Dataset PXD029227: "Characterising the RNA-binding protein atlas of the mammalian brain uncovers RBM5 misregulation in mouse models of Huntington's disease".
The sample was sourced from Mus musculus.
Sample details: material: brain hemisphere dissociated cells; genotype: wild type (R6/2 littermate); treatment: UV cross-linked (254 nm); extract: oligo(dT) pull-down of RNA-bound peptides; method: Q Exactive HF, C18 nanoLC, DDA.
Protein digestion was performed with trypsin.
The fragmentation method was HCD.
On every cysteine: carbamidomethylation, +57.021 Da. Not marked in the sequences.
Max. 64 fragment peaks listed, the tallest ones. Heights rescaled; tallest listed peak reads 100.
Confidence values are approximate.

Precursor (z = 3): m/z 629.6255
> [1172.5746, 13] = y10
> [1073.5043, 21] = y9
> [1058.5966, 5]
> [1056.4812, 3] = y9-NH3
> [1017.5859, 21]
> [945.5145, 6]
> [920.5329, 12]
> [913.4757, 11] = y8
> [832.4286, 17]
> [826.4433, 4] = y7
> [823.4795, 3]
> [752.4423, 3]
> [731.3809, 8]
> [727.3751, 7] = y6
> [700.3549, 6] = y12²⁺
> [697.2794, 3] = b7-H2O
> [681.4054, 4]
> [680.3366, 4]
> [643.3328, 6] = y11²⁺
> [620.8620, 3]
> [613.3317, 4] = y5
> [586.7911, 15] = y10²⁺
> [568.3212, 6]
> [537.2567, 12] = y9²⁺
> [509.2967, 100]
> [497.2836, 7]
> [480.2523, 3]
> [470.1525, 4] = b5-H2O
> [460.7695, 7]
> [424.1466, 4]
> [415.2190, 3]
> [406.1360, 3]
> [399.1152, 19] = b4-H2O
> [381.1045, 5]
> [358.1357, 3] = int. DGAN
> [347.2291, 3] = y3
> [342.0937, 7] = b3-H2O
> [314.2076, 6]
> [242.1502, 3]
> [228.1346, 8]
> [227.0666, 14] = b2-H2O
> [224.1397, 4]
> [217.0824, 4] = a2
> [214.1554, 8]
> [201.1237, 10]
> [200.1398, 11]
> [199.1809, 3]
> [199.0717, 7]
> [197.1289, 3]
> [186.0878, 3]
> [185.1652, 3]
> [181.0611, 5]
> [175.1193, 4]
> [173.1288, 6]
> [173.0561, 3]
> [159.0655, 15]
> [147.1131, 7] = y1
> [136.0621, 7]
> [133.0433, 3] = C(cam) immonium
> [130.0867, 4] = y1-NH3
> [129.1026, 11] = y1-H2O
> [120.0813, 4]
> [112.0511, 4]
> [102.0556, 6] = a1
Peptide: EDDGANIVCSVNHESLK
ID confidence: very strong, 99%
Modified residues: only the fixed ones
Calculated monoisotopic mass: 1885.8476 Da
Mass error: +3.7 ppm
Share of listed intensity explained: 35%
Bonds covered: 10 of 16
Protein: Cell adhesion molecule 3 (Cadm3, Q99N28)
Residues whose order the peaks leave open: E1-A5, H13-E14, S15-L16
Probable second peptide in the scan: QLPPAALAPGAPR (2+, m/z 629.87): y1 = 175.1193, b2 = 242.1502, y5 = 497.2836, y6 = 568.3212, y7 = 681.4054, y8 = 752.4423, y9 = 823.4795, y10 = 920.5329, y11 = 1017.5859